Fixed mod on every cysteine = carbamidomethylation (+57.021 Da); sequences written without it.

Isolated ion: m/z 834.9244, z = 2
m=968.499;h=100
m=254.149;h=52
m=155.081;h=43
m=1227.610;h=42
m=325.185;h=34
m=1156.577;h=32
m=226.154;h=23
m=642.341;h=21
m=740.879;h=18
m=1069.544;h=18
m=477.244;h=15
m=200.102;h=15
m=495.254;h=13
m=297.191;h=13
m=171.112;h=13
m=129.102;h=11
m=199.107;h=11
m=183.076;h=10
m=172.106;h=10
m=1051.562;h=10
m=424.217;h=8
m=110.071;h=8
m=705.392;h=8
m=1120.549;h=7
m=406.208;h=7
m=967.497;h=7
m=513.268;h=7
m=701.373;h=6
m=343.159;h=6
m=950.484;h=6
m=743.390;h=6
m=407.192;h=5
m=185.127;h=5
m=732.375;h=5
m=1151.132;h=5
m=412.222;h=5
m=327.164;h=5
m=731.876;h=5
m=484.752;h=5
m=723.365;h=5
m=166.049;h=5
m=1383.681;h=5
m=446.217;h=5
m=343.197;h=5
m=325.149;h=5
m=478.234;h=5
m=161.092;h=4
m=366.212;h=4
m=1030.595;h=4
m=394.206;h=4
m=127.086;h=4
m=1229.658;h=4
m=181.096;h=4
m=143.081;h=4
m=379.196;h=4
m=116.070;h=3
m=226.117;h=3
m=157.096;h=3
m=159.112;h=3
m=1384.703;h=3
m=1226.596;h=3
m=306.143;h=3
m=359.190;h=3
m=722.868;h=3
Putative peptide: STPGVASTPQTPVSSSR[Label:13C(6)15N(4)]
ID confidence: 0.99
Alternative assignments: -
PTMs: a heavy SILAC label on R17; Error: -0.7 ppm; Explained intensity: 69%; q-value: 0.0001; From protein: Myb/SANT-like DNA-binding domain-containing protein 7 (MSANTD7, A0A1W2PQ72); Precursor neutral mass: 1667.834 Da; Residues whose order the peaks leave open: S1-T2, P3-G4, P9-Q10, P12-V13
Peak assignments:
968.499  y9
254.149  y2-H2O
155.081  int(PG)
1227.610  y12
325.185  int(PGVA)
1156.577  y11
642.341  y6
740.879  y15++
1069.544  y10
495.254  b6-H2O
171.112  int(VA)
129.102  int(GV-CO)
199.107  int(TP)
424.217  b5-H2O
513.268  b6
343.159  b4
950.484  y9-H2O
743.390  y7
185.127  y1
732.375  y15-NH3++
327.164  int(TPQ)
731.876  y15-H2O++
484.752  y9++
446.217  y4
325.149  b4-H2O
161.092  a2
127.086  int(PG-CO)
181.096  int(TP-H2O)
226.117  int(PQ)
157.096  int(GV)
359.190  y3

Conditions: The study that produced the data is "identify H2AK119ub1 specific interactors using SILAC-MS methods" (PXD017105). In terms of species, the sample is from Homo sapiens. Recorded for this sample: strain: HEK293T; material: nuclear extract pull-down; extract: mononucleosome pull-down, in-gel digest; bait: H2AK119ub1 mononucleosome and unmodified H2A mononucleosome mixed. Proteins were subjected to digestion with trypsin. The measurements used Q Exactive as the mass spectrometer and HCD for fragmentation.